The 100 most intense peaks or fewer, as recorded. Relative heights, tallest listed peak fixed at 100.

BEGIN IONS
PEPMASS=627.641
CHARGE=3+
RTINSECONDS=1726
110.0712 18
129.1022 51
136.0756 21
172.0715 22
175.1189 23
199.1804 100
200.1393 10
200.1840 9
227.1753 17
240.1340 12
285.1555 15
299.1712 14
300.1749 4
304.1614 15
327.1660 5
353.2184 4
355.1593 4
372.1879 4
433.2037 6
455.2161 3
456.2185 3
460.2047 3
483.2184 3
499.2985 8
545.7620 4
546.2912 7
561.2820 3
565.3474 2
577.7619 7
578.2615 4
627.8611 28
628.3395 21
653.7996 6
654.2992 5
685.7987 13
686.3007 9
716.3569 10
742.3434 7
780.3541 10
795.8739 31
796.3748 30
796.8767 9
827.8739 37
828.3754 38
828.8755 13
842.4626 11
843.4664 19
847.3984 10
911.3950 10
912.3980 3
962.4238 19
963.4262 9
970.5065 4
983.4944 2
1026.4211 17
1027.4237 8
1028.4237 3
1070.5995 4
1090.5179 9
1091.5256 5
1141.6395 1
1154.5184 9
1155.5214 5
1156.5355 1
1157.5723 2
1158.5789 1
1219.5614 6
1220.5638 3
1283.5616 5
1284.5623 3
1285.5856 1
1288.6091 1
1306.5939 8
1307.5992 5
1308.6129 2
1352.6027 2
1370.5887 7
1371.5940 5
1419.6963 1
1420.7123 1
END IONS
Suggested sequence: LIGNLSEKDMSM(+15.99)LEER, probability 98%
Modified residues: oxidation on M12; Chemical formula: C77H133N21O29S2; Backbone bonds with an ion: 12 of 15; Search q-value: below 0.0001; Species: Homo sapiens
Peaks accounted for: 172.0715 is int. GN; 175.1189 is y1; 199.1804 is a2; 200.1840 is a2 M+1; 227.1753 is b2; 285.1555 is int. IGN; 304.1614 is y2; 372.1879 is int. GNLS; 433.2037 is y3; 460.2047 is int. SEKD; 545.7620 is y9-64^2; 546.2912 is y4; 577.7619 is y9^2; 578.2615 is y9^2 M+1; 653.7996 is y11-64^2; 654.2992 is y11-64^2 M+1; 685.7987 is y11^2; 686.3007 is y11^2 M+1; 716.3569 is y6-64; 742.3434 is y12^2; 780.3541 is y6; 795.8739 is y14-64^2; 796.3748 is y14-64^2 M+1; 796.8767 is y14-64^2 M+2; 827.8739 is y14^2; 828.3754 is y14^2 M+1; 828.8755 is y14^2 M+2; 847.3984 is y7-64; 911.3950 is y7; 912.3980 is y7 M+1; 962.4238 is y8-64; 963.4262 is y8-64 M+1; 1026.4211 is y8; 1027.4237 is y8 M+1; 1028.4237 is y8 M+2; 1090.5179 is y9-64; 1091.5256 is y9-64 M+1; 1154.5184 is y9; 1155.5214 is y9 M+1; 1219.5614 is y10-64; 1220.5638 is y10-64 M+1; 1283.5616 is y10; 1284.5623 is y10 M+1; 1306.5939 is y11-64; 1307.5992 is y11-64 M+1; 1308.6129 is y11-64 M+2; 1370.5887 is y11; 1371.5940 is y11 M+1

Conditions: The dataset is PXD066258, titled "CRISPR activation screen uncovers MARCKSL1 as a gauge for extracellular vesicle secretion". Biological source: Homo sapiens. Proteins were cut into peptides with trypsin. The fragments were produced by HCD.